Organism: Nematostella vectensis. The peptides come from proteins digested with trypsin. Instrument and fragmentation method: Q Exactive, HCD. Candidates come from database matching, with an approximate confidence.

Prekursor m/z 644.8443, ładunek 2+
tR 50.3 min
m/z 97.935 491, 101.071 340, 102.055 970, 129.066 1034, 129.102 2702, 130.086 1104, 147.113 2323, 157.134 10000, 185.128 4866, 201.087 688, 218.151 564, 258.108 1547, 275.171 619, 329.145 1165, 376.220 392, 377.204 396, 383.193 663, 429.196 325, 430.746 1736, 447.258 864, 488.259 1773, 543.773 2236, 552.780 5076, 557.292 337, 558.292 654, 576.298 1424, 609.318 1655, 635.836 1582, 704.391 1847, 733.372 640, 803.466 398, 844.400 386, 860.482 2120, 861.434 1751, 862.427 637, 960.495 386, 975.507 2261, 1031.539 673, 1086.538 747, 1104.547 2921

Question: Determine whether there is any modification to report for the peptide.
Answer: No, none to report.

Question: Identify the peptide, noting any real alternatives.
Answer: AIEDGVKEATGAK
How sure: fairly confident, 90%
Alternatives: none close

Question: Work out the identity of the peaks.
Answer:
101.071: internal GA-CO
102.055: E immonium
129.066: internal GA
129.102: y1-H2O+
130.086: y1-NH3+
147.113: y1+
157.134: a2+
185.128: b2+
201.087: internal EA
218.151: y2+
275.171: y3+
376.220: y4+
429.196: b4+
430.746: y9++
447.258: y5+
488.259: y10++
543.773: y11-H2O++
552.780: y11++
558.292: y6-H2O+
576.298: y6+
609.318: y12++
635.836: p-H2O++
704.391: y7+
803.466: y8+
860.482: y9+
975.507: y10+
1086.538: y11-H2O+
1104.547: y11+